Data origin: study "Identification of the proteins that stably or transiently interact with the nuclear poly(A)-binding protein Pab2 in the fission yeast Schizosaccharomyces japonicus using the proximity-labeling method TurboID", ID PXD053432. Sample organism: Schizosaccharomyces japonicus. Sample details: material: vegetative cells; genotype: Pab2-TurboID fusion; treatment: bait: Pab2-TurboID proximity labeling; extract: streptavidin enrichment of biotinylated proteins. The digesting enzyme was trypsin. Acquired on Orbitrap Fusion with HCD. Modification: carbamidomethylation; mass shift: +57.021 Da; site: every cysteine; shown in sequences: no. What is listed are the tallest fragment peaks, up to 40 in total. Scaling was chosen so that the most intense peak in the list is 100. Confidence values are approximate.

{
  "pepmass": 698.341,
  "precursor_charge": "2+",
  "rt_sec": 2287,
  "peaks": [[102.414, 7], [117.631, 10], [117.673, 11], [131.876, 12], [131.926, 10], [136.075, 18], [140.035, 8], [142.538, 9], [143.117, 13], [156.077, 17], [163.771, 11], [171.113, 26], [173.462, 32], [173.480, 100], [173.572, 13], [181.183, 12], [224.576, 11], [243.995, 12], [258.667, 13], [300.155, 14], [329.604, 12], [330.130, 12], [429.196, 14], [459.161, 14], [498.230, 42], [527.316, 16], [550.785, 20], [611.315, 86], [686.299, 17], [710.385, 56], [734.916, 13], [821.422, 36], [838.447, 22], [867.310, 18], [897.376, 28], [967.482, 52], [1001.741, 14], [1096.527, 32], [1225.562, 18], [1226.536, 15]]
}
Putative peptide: VAEEEQVLDNLH (prob. 0.99)
Elemental formula: C59H94N16O23 | Monoisotopic mass: 1394.6678 Da | Source protein: Reticulon-like protein (rtn1, B6JZ25) | Protein positions: 17-28 | Taxon: Schizosaccharomyces japonicus | Observed mass: 1394.667 Da | Termini: one end was not made by the enzyme | Stretches of unproven order: V1-A2, D9-L11
Ions assigned: 143.117 [a2], 156.077 [y1], 171.113 [b2], 300.155 [b3], 330.130 [internal AEE], 429.196 [b4], 498.230 [y4], 611.315 [y5], 686.299 [b6], 710.385 [y6], 821.422 [y7-NH3], 838.447 [y7], 967.482 [y8], 1096.527 [y9], 1225.562 [y10]